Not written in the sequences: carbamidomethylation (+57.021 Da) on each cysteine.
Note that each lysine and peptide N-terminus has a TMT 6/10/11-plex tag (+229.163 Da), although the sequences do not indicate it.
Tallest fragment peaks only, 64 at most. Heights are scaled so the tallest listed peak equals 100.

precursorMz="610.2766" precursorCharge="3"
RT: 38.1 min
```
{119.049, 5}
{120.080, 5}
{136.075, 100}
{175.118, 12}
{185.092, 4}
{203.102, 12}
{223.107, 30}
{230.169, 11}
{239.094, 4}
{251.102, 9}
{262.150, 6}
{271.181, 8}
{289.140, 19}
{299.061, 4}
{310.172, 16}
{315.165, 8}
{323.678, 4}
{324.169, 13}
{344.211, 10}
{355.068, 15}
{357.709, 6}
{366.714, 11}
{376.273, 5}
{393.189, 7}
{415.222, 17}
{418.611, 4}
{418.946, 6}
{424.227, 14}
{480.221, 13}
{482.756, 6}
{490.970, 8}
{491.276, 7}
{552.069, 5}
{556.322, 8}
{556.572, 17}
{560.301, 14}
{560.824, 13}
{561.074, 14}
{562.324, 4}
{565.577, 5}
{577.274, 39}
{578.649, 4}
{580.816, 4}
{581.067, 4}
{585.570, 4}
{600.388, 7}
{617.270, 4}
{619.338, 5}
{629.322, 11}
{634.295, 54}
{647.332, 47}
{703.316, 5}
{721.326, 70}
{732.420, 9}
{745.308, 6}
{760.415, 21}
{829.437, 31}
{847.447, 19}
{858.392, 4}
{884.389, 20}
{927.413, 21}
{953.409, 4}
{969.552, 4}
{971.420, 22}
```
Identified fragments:
- 136.075: Y immonium
- 721.326: y7
- 634.295: y6
- 647.332: b4-H3PO4
- 577.274: y5
- 223.107: int. SY-CO
- 971.420: y9
- 760.415: b5-H3PO4
- 927.413: b6-H2O
- 884.389: y8
- 847.447: b6-H3PO4
- 289.140: y5 2+
- 560.301: b3-H3PO4
- 480.221: y4
- 175.118: y1
- 230.169: whole tag
- 344.211: b1
- 251.102: int. SY
- 491.276: b2
- 393.189: y3
- 262.150: y2
- 745.308: b4
- 703.316: y7-H2O
- 120.080: F immonium
- 617.270: y6-NH3
- 953.409: y9-H2O
- 185.092: int. PS
- 858.392: b5
Leading candidate: NFS[Phospho]SLSYSGPSMSR
Assignment confidence: 0.85
Close rivals: NFSS[Phospho]LSYSGPSMSR 0.10
Positional isomers that this scan does not fully resolve.
Molecular formula: C72[13C]4H119N19[15N]O28PS | Calculated monoisotopic mass: 1827.8066 Da | Precursor error: +0.8 ppm | Share of listed intensity explained: 65% | Backbone bonds with an ion: 12 of 13 | Protein: Keratin, type II cytoskeletal 8 (krt8, Q6NWF6) | Species: Danio rerio | Observed mass: 1827.808 Da

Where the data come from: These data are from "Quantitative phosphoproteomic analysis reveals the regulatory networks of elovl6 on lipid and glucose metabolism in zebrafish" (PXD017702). Sample organism: Danio rerio. The sample: material: liver; extract: IMAC phosphopeptide enrichment; tmt mix: wild type and elovl6 knockout livers. Protein digestion was performed with trypsin. Fragment spectra were generated by HCD and measured on Q Exactive Plus.